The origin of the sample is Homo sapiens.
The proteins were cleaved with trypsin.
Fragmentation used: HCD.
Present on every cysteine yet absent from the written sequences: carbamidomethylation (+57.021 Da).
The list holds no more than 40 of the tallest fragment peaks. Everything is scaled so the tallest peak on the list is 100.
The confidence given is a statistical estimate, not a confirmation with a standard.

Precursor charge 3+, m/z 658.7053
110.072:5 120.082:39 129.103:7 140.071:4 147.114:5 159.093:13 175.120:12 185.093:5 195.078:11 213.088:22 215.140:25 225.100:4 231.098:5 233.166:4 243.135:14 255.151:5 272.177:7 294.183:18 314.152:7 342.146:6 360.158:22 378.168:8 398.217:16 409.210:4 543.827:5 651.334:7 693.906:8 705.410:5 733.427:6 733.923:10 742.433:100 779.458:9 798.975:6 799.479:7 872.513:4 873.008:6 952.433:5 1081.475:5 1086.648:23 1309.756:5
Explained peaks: 175.120 y1 +R; 779.458 y7; 1086.648 y10 +PPL; 543.827 y10++; 693.906 y13++ +SGR; 742.433 y14++ +P; 798.975 y15++ +L; 872.513 y16++ +F; 231.098 b2 +ET; 378.168 b3 +F; 733.427 y14-H2O++; 733.923 y14-NH3++; 213.088 b2-H2O; 360.158 b3-H2O; 185.093 internal PS; 398.217 internal PSGR; 110.072 H immonium; 120.082 F immonium; 799.479 y15++ isotope; 873.008 y16++ isotope
Ranking:
1. ETFLPSGRPPLPGSLLHR, probability 90%
Modifications: none; Precursor mass error: +4.8 ppm; Protein: Glutathione hydrolase 7 (GGT7, Q9UJ14); Precursor neutral mass: 1973.094 Da